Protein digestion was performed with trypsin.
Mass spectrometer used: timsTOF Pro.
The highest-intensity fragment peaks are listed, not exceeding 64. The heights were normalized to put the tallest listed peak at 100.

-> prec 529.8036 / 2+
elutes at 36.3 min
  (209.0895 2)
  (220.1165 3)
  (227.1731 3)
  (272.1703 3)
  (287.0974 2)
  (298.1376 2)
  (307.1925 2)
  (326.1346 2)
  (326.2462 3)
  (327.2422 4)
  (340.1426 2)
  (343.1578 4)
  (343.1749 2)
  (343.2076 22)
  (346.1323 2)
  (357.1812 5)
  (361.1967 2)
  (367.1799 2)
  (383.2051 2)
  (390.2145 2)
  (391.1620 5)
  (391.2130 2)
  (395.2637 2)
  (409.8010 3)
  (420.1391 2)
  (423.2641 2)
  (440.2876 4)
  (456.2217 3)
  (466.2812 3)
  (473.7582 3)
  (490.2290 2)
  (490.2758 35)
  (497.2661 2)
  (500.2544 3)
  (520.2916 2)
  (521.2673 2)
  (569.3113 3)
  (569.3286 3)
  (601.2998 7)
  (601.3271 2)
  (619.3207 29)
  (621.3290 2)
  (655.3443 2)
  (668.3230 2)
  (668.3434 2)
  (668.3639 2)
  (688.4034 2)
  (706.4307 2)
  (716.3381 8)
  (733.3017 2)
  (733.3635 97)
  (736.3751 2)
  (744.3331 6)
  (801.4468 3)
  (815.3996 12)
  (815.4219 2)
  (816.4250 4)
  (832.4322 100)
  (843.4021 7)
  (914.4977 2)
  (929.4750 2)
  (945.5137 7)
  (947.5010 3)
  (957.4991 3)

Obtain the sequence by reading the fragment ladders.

The precursor ion (m/z 529.8036, charge 2+) has a neutral mass of 1057.593 Da.

y series | from C-terminus | start H2O + H+ (19.018):
y2 272.1703: +253.1525 = a gap, perhaps P + R
y3 343.2076: +71.0373 = A
y4 490.2758: +147.0682 = F
y5 619.3207: +129.0449 = E
y6 733.3635: +114.0428 = N
y7 832.4322: +99.0687 = V
y8 945.5137: +113.0815 = L/I
Remainder from the last y ion to MH+: 113.09 = L/I

b ladder, read from the N-terminal end, beginning with a proton (1.007):
b2 227.1731: +226.1658 = possibly L/I + L/I
b3 326.2462: +99.0731 = V
b4 440.2876: +114.0414 = N
b5 569.3286: +129.0410 = E

These steps get as far as LLVNEFA<253.1525>, leaving the gaps open. Read L as L or I.

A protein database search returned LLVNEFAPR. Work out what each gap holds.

- PR: calculated 253.154, observed 253.1525
Its calculated mass is 1057.592 Da, and the precursor gives 1057.593.

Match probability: 0.99
Peak assignments: 227.1731 -> b2+; 272.1703 -> y2+; 326.2462 -> b3+; 343.1578 -> internal-VNE; 343.2076 -> y3+; 367.1799 -> y6++; 391.1620 -> internal-NEF; 423.2641 -> b4-NH3+; 440.2876 -> b4+; 490.2290 -> internal-VNEF; 490.2758 -> y4+; 569.3286 -> b5+; 601.2998 -> y5-H2O+; 619.3207 -> y5+; 716.3381 -> y6-NH3+; 733.3635 -> y6+; 815.3996 -> y7-NH3+; 832.4322 -> y7+; 945.5137 -> y8+